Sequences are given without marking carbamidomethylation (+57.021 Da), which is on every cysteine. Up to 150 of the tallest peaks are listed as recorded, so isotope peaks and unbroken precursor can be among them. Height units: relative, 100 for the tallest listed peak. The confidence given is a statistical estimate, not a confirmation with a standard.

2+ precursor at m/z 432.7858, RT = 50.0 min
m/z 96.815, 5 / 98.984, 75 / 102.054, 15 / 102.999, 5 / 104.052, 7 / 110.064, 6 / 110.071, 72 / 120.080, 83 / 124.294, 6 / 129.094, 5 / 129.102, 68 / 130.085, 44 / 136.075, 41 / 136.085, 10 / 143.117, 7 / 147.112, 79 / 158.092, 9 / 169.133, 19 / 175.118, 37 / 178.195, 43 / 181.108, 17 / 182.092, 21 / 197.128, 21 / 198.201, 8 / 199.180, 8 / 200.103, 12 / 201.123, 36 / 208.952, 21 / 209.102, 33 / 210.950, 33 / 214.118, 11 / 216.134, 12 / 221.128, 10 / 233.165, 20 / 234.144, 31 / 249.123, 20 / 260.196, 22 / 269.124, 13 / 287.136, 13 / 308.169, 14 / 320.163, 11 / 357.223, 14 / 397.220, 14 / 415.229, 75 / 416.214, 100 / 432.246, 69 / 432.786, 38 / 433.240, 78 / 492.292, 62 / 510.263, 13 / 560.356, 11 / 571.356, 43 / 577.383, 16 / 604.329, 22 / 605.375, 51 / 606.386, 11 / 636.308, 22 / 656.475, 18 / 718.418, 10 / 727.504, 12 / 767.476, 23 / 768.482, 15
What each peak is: 147.112 is y1 +K, 260.196 is y2 +L, 727.504 is y7, 209.102 is b2 +HA, 308.169 is b3 +V, 492.292 is b5 +LA, 605.375 is b6 +L, 129.102 is y1-H2O, 130.085 is y1-NH3, 181.108 is a2, 577.383 is a6, 432.786 is p 2+, 110.071 is H immonium
Rank 1: HAVLALLK [very high]
Modifications: none; Chemical formula: C41H73N11O9; Calculated mass: 863.5593 Da; Cleavages seen: 6 of 7; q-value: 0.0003; From protein: Tuberin (TSC2, P49815); Precursor neutral mass: 863.557 Da

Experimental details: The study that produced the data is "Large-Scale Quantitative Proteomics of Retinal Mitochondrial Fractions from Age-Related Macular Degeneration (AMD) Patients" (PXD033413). The sample was prepared from Homo sapiens. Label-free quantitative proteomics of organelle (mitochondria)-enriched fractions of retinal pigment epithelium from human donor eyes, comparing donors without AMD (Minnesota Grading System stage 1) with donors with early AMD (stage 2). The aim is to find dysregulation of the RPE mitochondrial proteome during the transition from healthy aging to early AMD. Conditions of this sample: material: retinal pigment epithelium, organelle-enriched fraction; clinical group: no AMD (Minnesota Grading System stage 1). The protein sample was treated with trypsin for digestion. Measured on Orbitrap Fusion Lumos.